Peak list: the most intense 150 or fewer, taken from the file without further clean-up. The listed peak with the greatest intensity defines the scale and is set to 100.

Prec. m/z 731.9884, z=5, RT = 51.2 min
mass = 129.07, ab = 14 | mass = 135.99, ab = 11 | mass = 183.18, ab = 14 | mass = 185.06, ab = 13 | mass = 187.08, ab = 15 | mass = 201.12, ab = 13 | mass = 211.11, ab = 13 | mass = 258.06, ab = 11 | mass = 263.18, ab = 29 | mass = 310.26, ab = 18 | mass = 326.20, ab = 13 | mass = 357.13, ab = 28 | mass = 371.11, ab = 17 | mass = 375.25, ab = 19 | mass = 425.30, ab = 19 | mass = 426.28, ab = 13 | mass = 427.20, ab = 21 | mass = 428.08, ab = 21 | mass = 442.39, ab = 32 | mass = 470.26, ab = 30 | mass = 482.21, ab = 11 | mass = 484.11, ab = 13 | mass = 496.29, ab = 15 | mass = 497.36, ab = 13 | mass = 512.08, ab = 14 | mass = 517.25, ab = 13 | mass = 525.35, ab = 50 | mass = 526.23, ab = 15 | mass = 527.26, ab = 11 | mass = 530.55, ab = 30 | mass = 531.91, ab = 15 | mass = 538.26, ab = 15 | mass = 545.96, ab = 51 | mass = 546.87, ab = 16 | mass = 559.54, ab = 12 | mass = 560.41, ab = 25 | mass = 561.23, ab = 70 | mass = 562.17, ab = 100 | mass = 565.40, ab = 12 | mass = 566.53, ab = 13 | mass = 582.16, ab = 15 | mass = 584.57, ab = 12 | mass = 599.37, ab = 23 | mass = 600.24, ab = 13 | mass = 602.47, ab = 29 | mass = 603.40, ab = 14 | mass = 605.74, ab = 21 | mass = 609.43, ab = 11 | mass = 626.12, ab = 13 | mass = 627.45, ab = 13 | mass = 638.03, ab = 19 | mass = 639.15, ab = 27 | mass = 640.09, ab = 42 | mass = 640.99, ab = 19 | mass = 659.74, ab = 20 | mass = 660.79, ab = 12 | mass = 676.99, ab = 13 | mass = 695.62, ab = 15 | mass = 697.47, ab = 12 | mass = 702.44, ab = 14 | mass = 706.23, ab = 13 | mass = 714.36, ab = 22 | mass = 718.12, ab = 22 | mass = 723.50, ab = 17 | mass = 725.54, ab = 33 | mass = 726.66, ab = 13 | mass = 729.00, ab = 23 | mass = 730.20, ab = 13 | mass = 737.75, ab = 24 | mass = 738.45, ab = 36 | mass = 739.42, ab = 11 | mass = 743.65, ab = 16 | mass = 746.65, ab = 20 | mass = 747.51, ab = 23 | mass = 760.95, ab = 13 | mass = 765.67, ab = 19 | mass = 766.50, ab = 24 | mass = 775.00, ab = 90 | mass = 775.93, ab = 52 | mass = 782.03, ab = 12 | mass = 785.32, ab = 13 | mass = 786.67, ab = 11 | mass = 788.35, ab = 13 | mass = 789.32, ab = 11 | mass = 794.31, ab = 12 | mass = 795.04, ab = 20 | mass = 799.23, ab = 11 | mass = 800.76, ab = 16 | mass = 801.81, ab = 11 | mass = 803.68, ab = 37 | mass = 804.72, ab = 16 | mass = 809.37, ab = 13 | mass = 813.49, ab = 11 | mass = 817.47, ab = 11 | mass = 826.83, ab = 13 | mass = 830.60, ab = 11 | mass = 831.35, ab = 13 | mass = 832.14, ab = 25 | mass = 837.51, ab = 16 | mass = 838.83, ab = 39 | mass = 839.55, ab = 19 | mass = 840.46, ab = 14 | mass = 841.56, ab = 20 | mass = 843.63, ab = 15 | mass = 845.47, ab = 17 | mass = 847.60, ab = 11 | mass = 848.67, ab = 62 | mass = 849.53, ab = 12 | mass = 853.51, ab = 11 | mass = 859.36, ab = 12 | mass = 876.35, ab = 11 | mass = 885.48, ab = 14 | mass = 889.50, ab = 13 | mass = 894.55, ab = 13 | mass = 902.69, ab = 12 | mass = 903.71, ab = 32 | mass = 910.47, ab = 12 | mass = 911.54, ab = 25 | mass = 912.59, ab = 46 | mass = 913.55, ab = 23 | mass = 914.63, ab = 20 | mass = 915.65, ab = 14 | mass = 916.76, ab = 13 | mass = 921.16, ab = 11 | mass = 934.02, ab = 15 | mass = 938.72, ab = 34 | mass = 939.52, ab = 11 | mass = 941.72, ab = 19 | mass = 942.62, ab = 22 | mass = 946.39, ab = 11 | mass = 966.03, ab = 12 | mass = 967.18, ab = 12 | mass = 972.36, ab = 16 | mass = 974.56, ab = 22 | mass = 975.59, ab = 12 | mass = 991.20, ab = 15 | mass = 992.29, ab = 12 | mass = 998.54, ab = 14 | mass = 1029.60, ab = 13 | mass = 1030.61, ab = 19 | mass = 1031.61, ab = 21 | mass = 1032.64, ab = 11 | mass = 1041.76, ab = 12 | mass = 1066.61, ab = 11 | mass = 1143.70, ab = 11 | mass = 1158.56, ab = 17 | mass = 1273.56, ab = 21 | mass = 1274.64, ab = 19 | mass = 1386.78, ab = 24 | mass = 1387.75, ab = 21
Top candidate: KQEVHTNGPVLDDDILADPLVIDAIENEKVVEK, tentative, 50% / KQEVHTNGPVLDDDIIADPLVIDAIENEKVVEK, tentative, 50%
Neutral mass: 3654.906 Da
Explained peaks, taking the likeliest candidate: 375.25 = y3, 845.47 = y7, 974.56 = y8, 1158.56 = y10, 1273.56 = y11, 1386.78 = y12, 848.67 = y15++, 941.72 = y17++, 723.50 = b6, 837.51 = b7, 894.55 = b8, 545.96 = b10++, 775.00 = b14++, 1029.60 = b19++, 129.07 = y1-H2O or b2++, 602.47 = y5 or b11++, 975.59 = y8 isotope, 1274.64 = y11 isotope, 1387.75 = y12 isotope

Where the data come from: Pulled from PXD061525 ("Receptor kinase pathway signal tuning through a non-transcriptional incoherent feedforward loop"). The sample analysed here came from Arabidopsis thaliana. Sample details: treatment: CLE45 peptide; material: roots; dose: 20 nM; time: 3 h treatment; extract: anti-GFP immunoprecipitate, gel lane 15-250 kDa. Proteins were cut into peptides with trypsin. MS/MS acquired on Orbitrap Fusion. Expect fragment mass errors of up to 0.5 m/z.